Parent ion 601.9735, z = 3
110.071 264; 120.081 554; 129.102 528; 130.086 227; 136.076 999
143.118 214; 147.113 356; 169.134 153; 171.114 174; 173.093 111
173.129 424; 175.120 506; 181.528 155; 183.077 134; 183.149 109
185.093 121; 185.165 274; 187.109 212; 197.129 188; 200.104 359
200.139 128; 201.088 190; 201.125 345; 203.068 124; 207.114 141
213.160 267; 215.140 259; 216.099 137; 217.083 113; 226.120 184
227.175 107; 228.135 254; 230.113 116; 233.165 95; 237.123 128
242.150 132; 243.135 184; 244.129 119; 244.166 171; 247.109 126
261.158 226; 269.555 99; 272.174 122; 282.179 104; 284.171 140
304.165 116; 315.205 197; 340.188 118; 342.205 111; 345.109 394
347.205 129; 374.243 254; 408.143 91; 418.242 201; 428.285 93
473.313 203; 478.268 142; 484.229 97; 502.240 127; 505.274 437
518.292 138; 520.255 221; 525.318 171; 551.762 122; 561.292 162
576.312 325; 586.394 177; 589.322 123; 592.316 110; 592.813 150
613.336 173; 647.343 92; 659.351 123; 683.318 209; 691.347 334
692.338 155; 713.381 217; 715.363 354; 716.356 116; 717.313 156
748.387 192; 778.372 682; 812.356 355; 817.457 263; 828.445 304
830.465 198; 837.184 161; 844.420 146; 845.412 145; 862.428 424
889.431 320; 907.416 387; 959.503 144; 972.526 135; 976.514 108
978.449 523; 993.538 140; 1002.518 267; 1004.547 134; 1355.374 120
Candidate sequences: {"VQSLEVGIAESDASAATR": 0.99}
Chemical formula: C74H126N22O30; Monoisotopic mass: 1802.9010 Da; Precursor mass error: -1.3 ppm; Matched intensity: 18%; Cleavages seen: 10 of 17; Taxon: Drosophila melanogaster; Order not fixed by the main ion series: V1-Q2, S3-G7, S11-D12, A16-T17
Fragment annotation: y1 +R = 175.120, y3 +AT = 347.205, y4 +A = 418.242, y5 +S = 505.274, y6 +A = 576.312, y8 +SD = 778.372, y9 +E = 907.416, y10 +A = 978.449, b2 +VQ = 228.135, b7 = 713.381, y17-NH3²⁺ = 844.420, a2 = 200.139

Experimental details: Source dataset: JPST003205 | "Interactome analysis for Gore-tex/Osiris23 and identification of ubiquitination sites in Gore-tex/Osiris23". Sample origin: Drosophila melanogaster. The study asks how the ER protein Gore-tex/Osiris23 (Gox) drives nanopore formation in Drosophila olfactory hair cuticle through ER-phagy and endocytosis. Affinity purification mass spectrometry of tagged Gox expressed in S2 cells was used to find interacting proteins, and a PTM analysis mapped Gox ubiquitination sites. Sample details: strain: Schneider 2 (S2) cells; material: cultured cells; medium: Sf-900II serum-free medium. Digest: trypsin.